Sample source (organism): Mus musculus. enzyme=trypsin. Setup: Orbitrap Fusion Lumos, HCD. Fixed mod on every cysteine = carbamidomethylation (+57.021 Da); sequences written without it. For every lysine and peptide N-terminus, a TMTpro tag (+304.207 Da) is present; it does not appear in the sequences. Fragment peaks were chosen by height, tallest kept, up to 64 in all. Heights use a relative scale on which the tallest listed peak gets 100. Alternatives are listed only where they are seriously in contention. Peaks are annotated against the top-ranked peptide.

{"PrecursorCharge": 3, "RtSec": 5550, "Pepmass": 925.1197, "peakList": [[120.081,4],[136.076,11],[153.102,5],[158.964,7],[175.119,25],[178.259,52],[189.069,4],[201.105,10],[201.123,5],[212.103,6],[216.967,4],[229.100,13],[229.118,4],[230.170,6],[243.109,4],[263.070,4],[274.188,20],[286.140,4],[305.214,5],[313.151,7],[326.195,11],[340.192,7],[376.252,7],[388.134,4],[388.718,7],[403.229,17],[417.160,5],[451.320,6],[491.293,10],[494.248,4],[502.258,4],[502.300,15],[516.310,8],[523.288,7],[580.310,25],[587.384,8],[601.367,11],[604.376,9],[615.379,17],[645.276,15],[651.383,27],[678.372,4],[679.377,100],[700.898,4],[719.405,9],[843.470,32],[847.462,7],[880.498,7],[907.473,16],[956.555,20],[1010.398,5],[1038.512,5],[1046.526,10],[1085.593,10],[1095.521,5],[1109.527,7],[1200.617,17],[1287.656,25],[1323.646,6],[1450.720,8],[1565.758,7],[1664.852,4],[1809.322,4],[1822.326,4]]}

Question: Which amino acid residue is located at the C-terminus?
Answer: Arginine, symbol R.

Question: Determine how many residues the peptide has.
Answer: 22 amino acid residues.

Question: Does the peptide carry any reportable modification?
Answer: Yes, the peptide has oxidation on M2.

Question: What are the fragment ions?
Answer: 136.08 = immonium Y, 175.12 = y1, 189.07 = internal MG, 201.11 = internal PM-CO, 201.12 = internal LD-CO, 229.10 = internal PM, 229.12 = internal LD, 243.11 = internal NQ, 274.19 = y2, 286.14 = internal GLD, 305.21 = tag ion, 376.25 = b1, 403.23 = y3, 417.16 = internal PMMG, 502.30 = y4, 516.31 = b3-CH4SO, 523.29 = b2, 580.31 = b3, 601.37 = y5, 615.38 = b4-CH4SO, 645.28 = internal PMMGLD, 651.38 = a4, 679.38 = b4, 843.47 = y7, 907.47 = b6, 956.56 = y8, 1038.51 = b7, 1085.59 = y9, 1200.62 = y10, 1287.66 = y11, 1323.65 = b10, 1450.72 = y12, 1565.76 = y13

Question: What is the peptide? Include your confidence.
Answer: AM(ox)GVPMMGLDYSDEINQVVEVR
Assignment confidence: 0.99
Probably mixed in: WLDQM(ox)DIPNTLEDLEVVQHR (3+, m/z 924.47): 604.38 = b2, 719.41 = b3, 847.46 = b4, 880.50 = y7, 1109.53 = b6